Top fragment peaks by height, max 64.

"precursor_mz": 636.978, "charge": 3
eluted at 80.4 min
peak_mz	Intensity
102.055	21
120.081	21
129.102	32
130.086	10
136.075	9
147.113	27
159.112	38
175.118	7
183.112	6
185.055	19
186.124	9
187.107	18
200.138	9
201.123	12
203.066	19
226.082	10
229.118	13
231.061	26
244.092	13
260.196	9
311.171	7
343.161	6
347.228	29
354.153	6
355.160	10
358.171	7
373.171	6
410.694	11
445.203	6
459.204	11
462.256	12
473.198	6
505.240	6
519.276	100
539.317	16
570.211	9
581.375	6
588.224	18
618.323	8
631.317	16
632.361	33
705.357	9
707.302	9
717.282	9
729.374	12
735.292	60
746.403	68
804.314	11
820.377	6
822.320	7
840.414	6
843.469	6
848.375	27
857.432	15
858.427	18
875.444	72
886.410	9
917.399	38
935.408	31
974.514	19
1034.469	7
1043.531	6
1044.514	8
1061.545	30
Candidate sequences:
1. DDGGKDFISVENIGDSIK	high
Chemical formula: C81H129N21O32; Intensity explained: 83%; Backbone bonds with an ion: 14 of 17; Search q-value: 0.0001; Protein's organism: Marchantia polymorpha; Stretches of unproven order: G3-K5
Fragment annotation: 102.06 [immonium E] | 120.08 [immonium F] | 129.10 [y1-H2O] | 130.09 [y1-NH3] | 147.11 [y1] | 159.11 [internal SV-CO] | 183.11 [internal IS-H2O] | 186.12 [internal GK] | 187.11 [internal SV] | 201.12 [internal IS] | 203.07 [a2] | 226.08 [internal EN-H2O] | 229.12 [internal VE] | 231.06 [b2] | 244.09 [internal EN] | 260.20 [y2] | 343.16 [internal VEN] | 347.23 [y3] | 358.17 [internal DGGK] | 373.17 [internal IGDS] | 445.20 [a5] | 459.20 [b9-H2O++] | 462.26 [y4] | 473.20 [b5] | 519.28 [y5] | 570.21 [b6-H2O] | 588.22 [b6] | 632.36 [y6] | 707.30 [a7] | 717.28 [b7-H2O] | 729.37 [y7-NH3] | 735.29 [b7] | 746.40 [y7] | 820.38 [a8] | 848.38 [b8] | 857.43 [y8-H2O] | 875.44 [y8] | 917.40 [b9-H2O] | 935.41 [b9] | 974.51 [y9] | 1034.47 [b10] | 1043.53 [y10-H2O] | 1044.51 [y10-NH3] | 1061.55 [y10]

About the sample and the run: Sample origin: Marchantia polymorpha. Recorded for this sample: run type: fraction series; material: thallus with rhizoids; pooled conditions: Tak-1, Tak-2, Mpfer-1, Mpmri-1; extract: strong cation exchange fractionation; fraction: SCX fraction 5. The protease here was trypsin. Peptides were fragmented with HCD and the spectra were recorded on Q Exactive Plus.